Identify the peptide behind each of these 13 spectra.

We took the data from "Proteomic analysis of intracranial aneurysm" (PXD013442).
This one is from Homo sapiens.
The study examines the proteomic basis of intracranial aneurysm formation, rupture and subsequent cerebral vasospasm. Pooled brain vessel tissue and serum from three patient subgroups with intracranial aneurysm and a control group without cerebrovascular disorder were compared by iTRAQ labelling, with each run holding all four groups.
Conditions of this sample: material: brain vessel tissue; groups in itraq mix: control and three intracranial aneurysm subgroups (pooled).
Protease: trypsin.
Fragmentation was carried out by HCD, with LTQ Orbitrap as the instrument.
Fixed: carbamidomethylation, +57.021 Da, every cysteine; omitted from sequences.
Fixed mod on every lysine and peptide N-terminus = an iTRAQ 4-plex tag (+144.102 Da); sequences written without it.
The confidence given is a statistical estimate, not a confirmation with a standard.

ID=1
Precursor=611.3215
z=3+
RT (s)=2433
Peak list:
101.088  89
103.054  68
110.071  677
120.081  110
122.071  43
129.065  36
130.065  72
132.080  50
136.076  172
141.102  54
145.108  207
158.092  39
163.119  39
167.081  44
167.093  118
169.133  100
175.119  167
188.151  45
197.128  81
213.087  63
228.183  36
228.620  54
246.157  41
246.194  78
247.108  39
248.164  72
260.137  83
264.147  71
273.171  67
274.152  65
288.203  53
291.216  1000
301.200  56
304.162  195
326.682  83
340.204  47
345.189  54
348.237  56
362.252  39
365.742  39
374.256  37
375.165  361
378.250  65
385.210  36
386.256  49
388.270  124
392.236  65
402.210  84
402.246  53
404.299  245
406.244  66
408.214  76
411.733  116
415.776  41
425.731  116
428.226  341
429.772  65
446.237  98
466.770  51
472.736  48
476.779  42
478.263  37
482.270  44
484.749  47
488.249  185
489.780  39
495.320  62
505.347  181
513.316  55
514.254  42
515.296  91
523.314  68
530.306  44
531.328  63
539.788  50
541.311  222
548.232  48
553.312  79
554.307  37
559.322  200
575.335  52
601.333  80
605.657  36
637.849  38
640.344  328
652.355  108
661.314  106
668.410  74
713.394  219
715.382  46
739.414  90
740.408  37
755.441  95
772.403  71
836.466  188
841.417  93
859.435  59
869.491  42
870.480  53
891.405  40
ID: DDILNGSHPVSFDK (confidence 99%)
Formula: C75[13C]6H126N20[15N]2O26
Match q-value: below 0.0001
Ions assigned: 291.216: y1, 110.071: imm(H), 375.165: b2, 640.344: y4, 145.108: whole tag, 836.466: y6, 488.249: b3, 120.081: imm(F), 841.417: b7-H2O, 739.414: y5, 260.137: b1, 601.333: b4, 553.312: y3, 772.403: b6, 406.244: y2, 859.435: b7, 715.382: b5, 478.263: y7-H2O++

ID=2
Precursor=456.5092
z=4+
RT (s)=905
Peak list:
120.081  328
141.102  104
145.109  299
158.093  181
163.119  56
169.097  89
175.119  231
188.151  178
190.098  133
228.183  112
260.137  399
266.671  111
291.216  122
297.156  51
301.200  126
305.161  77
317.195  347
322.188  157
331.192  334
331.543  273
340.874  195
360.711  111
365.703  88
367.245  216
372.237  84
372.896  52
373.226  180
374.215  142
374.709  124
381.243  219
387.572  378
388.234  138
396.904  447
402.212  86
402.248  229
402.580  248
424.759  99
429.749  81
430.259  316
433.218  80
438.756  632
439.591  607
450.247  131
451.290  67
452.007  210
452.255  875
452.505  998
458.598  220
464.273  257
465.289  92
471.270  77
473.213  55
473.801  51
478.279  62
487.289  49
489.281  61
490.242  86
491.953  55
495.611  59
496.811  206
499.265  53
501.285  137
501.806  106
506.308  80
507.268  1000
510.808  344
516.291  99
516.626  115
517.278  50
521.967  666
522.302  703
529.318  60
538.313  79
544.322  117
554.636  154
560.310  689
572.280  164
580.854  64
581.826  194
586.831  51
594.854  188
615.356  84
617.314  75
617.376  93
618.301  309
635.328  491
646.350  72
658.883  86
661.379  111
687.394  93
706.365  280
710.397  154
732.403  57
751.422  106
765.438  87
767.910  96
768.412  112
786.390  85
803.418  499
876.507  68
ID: DKESKPAQGQFR (confidence 99%)
Formula: C71[13C]9H131N22[15N]3O23
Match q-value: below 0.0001
Ions assigned: 507.268: y4, 452.505: parent-NH3++++ isotope, 452.255: parent-NH3++++, 522.302: y11+++ isotope, 521.967: y11+++, 439.591: b8+++, 803.418: y7, 635.328: y5, 396.904: b7+++, 260.137: b1, 510.808: b5++, 331.192: b3++, 120.081: imm(F), 618.301: y5-NH3, 145.109: whole tag, 706.365: y6, 175.119: y1, 402.248: internal KE, 458.598: b9+++, 452.007: parent-H2O++++, 340.874: b5+++, 581.826: y9++, 594.854: b7++, 158.093: y1-NH3, 373.226: b6+++, 322.188: y2, 501.285: b10+++, 450.247: y3, 374.709: b4++, 266.671: b2++, 661.379: b3, 751.422: b10++, 501.806: b5-H2O++, 141.102: internal PA-CO, 687.394: b9++, 169.097: internal PA, 365.703: b4-H2O++, 402.212: y7++, 658.883: b8++, 490.242: y4-NH3, 786.390: y7-NH3, 433.218: y3-NH3, 538.313: y8++, 305.161: y2-NH3, 471.270: internal KES-H2O, 646.350: y10++, 489.281: internal KES, 297.156: internal PAQ

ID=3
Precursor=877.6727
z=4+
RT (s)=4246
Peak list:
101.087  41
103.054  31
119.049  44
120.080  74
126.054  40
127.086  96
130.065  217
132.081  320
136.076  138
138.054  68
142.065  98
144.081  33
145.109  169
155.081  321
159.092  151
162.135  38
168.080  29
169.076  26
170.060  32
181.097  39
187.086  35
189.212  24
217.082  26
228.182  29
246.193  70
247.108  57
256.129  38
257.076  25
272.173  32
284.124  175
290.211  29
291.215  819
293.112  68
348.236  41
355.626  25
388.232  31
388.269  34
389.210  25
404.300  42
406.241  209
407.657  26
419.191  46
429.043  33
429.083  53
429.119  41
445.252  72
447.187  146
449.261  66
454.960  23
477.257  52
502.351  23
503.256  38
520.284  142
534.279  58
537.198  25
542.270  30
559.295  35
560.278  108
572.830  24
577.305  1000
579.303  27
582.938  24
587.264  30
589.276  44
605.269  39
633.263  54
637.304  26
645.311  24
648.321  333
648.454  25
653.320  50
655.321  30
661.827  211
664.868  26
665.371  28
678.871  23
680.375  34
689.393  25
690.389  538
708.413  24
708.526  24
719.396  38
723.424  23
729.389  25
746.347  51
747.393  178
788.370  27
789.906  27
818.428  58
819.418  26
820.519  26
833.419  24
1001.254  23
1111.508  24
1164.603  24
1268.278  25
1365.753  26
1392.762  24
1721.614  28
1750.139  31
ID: QGFGNVATNTDGKNYCGLPGEYWLGNDK (confidence 90%)
Formula: C146[13C]9H231N40[15N]3O48S
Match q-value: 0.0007
Ions assigned: 577.305: y4, 291.215: y1, 690.389: y5, 648.321: b5, 155.081: internal PG, 661.827: y10++, 406.241: y2, 747.393: b6, 284.124: internal PGE, 145.109: whole tag, 159.092: imm(W), 447.187: internal PGEY, 520.284: y3, 136.076: imm(Y), 560.278: y4-NH3, 127.086: internal PG-CO, 120.080: imm(F), 445.252: internal DGK, 293.112: internal EY, 449.261: a3, 534.279: b4, 818.428: b7, 633.263: internal PGEYW, 477.257: b3, 746.347: internal PGEYWL, 653.320: y10-NH3++, 503.256: y3-NH3, 719.396: a6, 559.295: y4-H2O, 388.232: y2-H2O, 789.906: b13++, 217.082: internal TD

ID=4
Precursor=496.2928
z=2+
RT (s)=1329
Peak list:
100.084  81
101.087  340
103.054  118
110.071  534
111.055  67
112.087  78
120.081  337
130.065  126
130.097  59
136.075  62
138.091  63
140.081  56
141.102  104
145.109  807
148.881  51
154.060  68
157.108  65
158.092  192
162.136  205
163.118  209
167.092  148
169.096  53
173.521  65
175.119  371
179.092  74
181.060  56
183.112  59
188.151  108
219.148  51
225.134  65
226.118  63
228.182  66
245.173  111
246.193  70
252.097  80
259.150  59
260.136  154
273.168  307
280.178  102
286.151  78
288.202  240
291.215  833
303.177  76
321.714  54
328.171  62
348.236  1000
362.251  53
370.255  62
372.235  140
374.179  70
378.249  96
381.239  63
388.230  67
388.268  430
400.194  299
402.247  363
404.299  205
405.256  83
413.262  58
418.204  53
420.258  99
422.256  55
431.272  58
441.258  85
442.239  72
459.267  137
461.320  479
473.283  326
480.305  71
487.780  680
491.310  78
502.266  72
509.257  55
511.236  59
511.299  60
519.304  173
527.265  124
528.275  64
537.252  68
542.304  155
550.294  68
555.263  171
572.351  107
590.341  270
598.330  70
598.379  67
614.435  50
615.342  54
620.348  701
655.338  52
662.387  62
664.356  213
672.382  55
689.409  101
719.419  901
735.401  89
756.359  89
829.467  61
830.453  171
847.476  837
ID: QVFAVQR (confidence 99%)
Formula: C42[13C]3H74N13[15N]O11
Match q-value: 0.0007
Ions assigned: 719.419: y6, 145.109: whole tag, 620.348: y5, 487.780: parent-NH3++, 175.119: y1, 402.247: y3, 120.081: imm(F), 473.283: y4, 273.168: b1, 590.341: b4, 158.092: y1-NH3, 519.304: b3, 372.235: b2, 245.173: a1, 689.409: b5, 286.151: y2-NH3, 112.087: imm(R-NH3), 491.310: a3, 303.177: y2, 157.108: y1-H2O, 672.382: b5-NH3

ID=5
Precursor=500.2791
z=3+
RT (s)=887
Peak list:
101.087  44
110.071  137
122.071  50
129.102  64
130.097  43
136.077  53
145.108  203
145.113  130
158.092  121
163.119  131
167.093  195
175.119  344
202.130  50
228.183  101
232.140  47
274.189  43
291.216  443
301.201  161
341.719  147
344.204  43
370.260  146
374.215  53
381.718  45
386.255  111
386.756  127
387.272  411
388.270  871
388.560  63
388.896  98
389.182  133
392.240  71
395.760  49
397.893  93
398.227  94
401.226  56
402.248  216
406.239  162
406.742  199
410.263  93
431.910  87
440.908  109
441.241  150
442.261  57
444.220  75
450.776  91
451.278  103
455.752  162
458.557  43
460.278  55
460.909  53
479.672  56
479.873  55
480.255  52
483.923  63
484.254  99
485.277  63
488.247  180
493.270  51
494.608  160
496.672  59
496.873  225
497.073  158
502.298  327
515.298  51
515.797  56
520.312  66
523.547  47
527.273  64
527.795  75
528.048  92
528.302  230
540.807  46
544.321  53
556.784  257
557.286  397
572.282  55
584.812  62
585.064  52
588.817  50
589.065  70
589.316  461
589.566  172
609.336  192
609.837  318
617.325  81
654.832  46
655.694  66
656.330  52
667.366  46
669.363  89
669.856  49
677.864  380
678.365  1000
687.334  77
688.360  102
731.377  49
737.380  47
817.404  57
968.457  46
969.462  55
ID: HKQEADDIVR (confidence 99%)
Formula: C58[13C]6H107N19[15N]2O20
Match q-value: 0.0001
Ions assigned: 387.272: y3, 175.119: y1, 502.298: y4, 556.784: b7++, 609.336: y9++, 406.239: b4++, 494.608: parent-NH3+++, 341.719: b3++, 110.071: imm(H), 158.092: y1-NH3, 688.360: y6, 617.325: y5, 485.277: y4-NH3, 817.404: y7, 274.189: y2

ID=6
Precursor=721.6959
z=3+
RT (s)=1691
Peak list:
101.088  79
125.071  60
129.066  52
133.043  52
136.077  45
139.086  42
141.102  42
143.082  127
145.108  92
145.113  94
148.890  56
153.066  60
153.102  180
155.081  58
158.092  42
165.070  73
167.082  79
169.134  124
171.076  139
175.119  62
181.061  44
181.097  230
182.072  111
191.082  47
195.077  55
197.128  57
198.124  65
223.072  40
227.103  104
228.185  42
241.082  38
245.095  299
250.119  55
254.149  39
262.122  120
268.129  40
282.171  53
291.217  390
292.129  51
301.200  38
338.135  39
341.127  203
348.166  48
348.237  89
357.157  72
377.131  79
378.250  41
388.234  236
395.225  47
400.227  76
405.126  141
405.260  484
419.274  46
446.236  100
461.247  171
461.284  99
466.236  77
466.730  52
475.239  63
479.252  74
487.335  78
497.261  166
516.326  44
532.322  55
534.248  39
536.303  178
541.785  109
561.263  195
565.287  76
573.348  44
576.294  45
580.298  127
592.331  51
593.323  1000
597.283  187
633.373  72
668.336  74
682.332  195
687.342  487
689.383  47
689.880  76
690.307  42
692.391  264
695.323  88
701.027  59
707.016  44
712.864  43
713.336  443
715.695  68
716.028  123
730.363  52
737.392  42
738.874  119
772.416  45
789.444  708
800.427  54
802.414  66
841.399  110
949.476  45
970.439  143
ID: ATEDEGSEQKIPEATNR (confidence 90%)
Formula: C83[13C]6H147N25[15N]2O35
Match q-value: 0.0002
Ions assigned: 687.342: y6, 682.332: b10++, 561.263: b4, 461.247: y4, 716.028: parent-NH3+++, 738.874: b11++, 446.236: b3, 145.108: whole tag, 715.695: parent-H2O+++, 175.119: y1, 800.427: y7, 730.363: b11-NH3++, 592.331: y9-NH3++, 737.392: y12++, 158.092: y1-NH3, 690.307: b5

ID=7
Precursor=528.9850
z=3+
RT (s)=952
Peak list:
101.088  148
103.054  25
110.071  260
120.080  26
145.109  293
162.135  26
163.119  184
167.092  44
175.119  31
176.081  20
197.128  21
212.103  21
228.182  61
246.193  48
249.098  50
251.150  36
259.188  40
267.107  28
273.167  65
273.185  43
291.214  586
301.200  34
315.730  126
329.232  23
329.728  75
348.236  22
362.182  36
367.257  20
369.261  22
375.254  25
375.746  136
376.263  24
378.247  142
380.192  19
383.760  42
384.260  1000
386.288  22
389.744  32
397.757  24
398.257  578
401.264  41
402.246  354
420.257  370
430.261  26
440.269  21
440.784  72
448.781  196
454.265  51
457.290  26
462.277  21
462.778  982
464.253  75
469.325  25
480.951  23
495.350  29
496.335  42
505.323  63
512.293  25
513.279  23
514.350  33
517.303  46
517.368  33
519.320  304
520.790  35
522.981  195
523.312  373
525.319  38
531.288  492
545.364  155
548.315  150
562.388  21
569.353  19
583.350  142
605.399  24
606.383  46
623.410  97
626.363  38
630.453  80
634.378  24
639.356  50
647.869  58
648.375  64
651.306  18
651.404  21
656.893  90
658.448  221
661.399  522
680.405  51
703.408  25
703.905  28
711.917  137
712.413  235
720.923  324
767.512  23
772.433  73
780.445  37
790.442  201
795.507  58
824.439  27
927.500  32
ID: QKLHELQEK (confidence 99%)
Formula: C62[13C]9H121N18[15N]3O19
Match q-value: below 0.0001
Ions assigned: 462.778: b5++, 291.214: y1, 398.257: b4++, 661.399: y4, 531.288: y3-NH3, 523.312: parent-NH3+++, 420.257: y2, 402.246: y2-H2O, 519.320: b6++, 145.109: whole tag, 110.071: imm(H), 658.448: b3, 790.442: y5, 522.981: parent-H2O+++, 545.364: b2, 548.315: y3, 583.350: b7++, 656.893: y8++, 630.453: a3, 464.253: y6++, 329.728: b3++, 772.433: y5-H2O, 273.167: b1, 648.375: y8-NH3++, 795.507: b4, 647.869: b8++, 454.265: b5-NH3++, 639.356: b8-NH3++, 249.098: internal HE-H2O, 273.185: b2++, 362.182: internal LHE-H2O, 251.150: internal LH, 517.368: a2, 389.744: b4-NH3++, 927.500: y6, 267.107: internal HE, 767.512: a4, 386.288: internal KL, 380.192: internal LHE

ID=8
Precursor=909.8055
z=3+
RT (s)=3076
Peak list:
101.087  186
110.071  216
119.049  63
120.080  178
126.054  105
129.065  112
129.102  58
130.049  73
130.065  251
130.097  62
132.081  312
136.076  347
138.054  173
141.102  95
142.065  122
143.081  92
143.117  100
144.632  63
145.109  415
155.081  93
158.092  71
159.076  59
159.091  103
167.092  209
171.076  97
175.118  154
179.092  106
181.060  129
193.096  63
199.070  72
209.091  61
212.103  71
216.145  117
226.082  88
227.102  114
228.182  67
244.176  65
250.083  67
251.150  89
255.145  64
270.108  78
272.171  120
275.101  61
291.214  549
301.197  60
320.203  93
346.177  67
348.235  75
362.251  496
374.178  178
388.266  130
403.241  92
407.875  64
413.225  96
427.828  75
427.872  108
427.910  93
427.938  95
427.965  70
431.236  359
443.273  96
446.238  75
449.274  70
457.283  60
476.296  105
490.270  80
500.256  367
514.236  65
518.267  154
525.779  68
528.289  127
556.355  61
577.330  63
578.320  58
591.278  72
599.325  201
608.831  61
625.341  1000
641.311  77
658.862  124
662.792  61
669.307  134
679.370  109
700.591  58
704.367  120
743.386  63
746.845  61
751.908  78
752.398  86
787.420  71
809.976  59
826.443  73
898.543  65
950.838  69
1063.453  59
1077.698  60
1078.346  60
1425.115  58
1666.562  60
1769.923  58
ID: ASQSVSSSYLAWYQQKPGQAPR (confidence 99%)
Formula: C116[13C]6H187N33[15N]2O36
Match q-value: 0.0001
Ions assigned: 625.341: y6, 145.109: whole tag, 500.256: b4-H2O, 431.236: b3, 136.076: imm(Y), 599.325: b5-H2O, 518.267: b4, 175.118: y1, 528.289: y5, 658.862: y10++, 272.171: y2, 704.367: b6, 216.145: b1, 159.091: imm(W), 413.225: b3-H2O, 403.241: a3, 490.270: a4, 751.908: y11++, 158.092: y1-NH3, 787.420: y12++, 449.274: y7++, 255.145: y2-NH3, 577.330: y9++, 743.386: y11-NH3++

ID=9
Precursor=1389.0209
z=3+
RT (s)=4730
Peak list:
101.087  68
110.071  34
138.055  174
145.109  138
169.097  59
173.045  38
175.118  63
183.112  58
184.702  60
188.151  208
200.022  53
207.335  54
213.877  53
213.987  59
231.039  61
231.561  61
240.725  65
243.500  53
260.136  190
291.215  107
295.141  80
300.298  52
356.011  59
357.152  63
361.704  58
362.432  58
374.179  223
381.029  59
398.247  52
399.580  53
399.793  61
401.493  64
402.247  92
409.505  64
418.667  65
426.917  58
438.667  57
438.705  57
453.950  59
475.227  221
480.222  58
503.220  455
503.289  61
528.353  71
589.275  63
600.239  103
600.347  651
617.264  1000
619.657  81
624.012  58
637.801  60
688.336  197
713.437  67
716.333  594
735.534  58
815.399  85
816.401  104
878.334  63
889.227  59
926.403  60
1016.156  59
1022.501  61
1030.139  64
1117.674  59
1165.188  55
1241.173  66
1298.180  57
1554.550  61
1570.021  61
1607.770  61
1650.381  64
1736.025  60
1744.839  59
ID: DNENVVNEYSSELEKHQLYIDETVNSNIPTNLR (confidence 90%)
Formula: C173[13C]6H282N48[15N]2O64
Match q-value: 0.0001
Ions assigned: 617.264: b4, 600.347: y5, 716.333: b5, 503.220: b3, 374.179: b2, 475.227: a3, 688.336: a5, 260.136: b1, 145.109: whole tag, 600.239: b4-NH3, 402.247: y3, 815.399: b6, 713.437: y6, 175.118: y1, 357.152: b2-NH3, 503.289: y4, 110.071: imm(H)

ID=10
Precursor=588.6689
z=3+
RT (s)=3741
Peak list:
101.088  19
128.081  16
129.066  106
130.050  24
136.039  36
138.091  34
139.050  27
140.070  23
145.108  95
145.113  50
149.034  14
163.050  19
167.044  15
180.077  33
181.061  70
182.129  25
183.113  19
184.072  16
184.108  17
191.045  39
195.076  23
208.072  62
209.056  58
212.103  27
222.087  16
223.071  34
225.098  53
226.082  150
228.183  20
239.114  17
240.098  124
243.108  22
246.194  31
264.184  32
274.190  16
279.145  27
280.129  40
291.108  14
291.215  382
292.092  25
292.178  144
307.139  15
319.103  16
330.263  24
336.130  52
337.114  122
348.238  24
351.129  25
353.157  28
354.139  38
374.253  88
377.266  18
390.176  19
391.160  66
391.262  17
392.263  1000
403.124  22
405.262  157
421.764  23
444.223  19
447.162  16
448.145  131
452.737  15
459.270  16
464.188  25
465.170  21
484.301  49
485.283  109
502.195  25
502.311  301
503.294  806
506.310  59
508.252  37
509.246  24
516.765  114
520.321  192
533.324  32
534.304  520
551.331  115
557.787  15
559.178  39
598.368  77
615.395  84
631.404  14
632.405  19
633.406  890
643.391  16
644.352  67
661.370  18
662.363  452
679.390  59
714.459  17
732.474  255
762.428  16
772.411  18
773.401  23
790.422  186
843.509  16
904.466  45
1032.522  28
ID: FLEQQNQVLQTK (confidence 99%)
Formula: C73[13C]6H130N20[15N]2O23
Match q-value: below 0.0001
Ions assigned: 392.263: y2, 633.406: y4, 503.294: y3-NH3, 534.304: b3, 662.363: b4, 291.215: y1, 502.311: y3-H2O, 732.474: y5, 520.321: y3, 790.422: b5, 405.262: b2, 292.178: b1, 145.108: whole tag, 374.253: y2-H2O, 615.395: y4-H2O, 644.352: b4-H2O, 506.310: a3, 904.466: b6, 264.184: a1, 1032.522: b7, 421.764: y6-H2O++, 773.401: b5-NH3, 243.108: internal QN, 377.266: a2, 772.411: b5-H2O, 714.459: y5-H2O, 762.428: a5, 274.190: y1-NH3, 843.509: y6-NH3

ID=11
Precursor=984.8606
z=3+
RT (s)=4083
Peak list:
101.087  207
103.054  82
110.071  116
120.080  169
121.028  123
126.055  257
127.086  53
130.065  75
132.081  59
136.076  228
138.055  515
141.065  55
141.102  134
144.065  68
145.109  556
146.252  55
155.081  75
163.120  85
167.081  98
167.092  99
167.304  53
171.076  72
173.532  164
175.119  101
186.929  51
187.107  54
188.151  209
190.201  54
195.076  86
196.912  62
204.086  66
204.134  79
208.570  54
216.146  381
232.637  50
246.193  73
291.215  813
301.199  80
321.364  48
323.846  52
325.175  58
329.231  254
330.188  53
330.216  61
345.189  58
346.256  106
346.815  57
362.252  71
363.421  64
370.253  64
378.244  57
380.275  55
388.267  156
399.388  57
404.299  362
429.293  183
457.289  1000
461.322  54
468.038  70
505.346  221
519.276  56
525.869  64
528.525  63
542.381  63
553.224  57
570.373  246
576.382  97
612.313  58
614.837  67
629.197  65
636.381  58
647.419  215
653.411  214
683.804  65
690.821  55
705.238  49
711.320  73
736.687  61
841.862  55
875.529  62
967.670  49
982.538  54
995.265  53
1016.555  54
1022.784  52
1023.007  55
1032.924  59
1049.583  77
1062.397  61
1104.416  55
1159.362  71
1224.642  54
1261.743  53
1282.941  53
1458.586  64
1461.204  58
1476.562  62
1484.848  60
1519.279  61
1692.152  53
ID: AIQLTYNPDESSKPNMIDAATLK (confidence 90%)
Formula: C121[13C]9H214N31[15N]3O41S
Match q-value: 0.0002
Ions assigned: 457.289: b3, 291.215: y1, 145.109: whole tag, 216.146: b1, 404.299: y2, 329.231: b2, 570.373: b4, 136.076: imm(Y), 505.346: y3, 647.419: y5, 653.411: b5-H2O, 188.151: a1, 429.293: a3, 576.382: y4, 542.381: a4, 875.529: y7

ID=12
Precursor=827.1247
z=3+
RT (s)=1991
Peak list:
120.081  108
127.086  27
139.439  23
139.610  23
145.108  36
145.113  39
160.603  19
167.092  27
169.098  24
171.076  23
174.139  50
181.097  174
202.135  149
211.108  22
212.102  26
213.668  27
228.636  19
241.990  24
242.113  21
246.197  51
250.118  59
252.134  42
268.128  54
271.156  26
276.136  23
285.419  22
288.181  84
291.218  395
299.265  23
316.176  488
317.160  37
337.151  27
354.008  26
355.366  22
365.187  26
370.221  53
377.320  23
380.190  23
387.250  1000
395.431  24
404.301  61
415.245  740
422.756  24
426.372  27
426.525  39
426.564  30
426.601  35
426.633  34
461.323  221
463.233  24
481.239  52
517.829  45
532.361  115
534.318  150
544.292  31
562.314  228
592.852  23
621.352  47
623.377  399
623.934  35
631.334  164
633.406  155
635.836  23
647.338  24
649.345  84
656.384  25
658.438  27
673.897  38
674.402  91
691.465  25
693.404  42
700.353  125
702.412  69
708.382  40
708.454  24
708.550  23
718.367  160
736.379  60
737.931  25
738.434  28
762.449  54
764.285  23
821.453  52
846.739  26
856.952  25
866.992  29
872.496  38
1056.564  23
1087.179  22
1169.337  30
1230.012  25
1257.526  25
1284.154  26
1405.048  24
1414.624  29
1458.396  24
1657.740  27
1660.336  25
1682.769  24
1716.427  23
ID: GNVFSSPTAAGTPNKETAGLK (confidence 99%)
Formula: C100[13C]9H179N28[15N]3O34
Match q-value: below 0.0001
Ions assigned: 387.250: a3, 415.245: b3, 316.176: b2, 623.377: y9++, 291.218: y1, 562.314: b4, 461.323: y3, 631.334: b5-H2O, 718.367: b6-H2O, 633.406: y5, 534.318: a4, 532.361: y4, 120.081: imm(F), 649.345: b5, 288.181: a2, 702.412: y11++, 404.301: y2, 736.379: b6, 762.449: y6, 821.453: parent-NH3+++, 174.139: a1, 621.352: a5, 517.829: y7++, 693.404: y11-H2O++, 708.382: a6, 872.496: y15++, 673.897: y10++, 738.434: y12++ isotope, 212.102: internal PN, 737.931: y12++

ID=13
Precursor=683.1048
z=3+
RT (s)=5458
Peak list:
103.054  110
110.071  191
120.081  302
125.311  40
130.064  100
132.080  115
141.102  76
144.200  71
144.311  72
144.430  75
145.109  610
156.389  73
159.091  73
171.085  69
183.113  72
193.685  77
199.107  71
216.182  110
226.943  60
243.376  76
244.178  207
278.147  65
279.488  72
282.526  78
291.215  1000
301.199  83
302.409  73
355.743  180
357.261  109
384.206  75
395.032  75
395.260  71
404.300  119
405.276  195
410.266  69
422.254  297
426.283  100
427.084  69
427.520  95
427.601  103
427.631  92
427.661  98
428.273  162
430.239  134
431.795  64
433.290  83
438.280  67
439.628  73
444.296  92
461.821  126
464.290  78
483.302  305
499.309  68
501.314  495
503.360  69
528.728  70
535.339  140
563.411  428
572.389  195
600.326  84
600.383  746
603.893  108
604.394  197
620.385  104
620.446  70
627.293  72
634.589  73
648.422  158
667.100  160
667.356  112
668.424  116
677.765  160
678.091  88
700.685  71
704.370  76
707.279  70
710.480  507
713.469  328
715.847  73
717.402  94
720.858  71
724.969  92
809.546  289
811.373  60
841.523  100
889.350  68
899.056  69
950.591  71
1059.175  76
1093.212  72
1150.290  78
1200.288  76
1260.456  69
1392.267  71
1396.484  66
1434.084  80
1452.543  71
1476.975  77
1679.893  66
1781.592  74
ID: VISGVLQLGNIVFKK (confidence 99%)
Formula: C88[13C]9H167N22[15N]3O22
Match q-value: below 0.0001
Ions assigned: 291.215: y1, 600.383: b5, 145.109: whole tag, 710.480: y3, 501.314: b4, 563.411: y2, 713.469: b6, 483.302: b4-H2O, 120.081: imm(F), 809.546: y4, 244.178: b1, 572.389: a5, 405.276: y4++, 355.743: y3++, 535.339: y12+++, 461.821: y5++, 216.182: a1, 357.261: b2, 603.893: y8++, 841.523: b7, 426.283: b3-H2O, 444.296: b3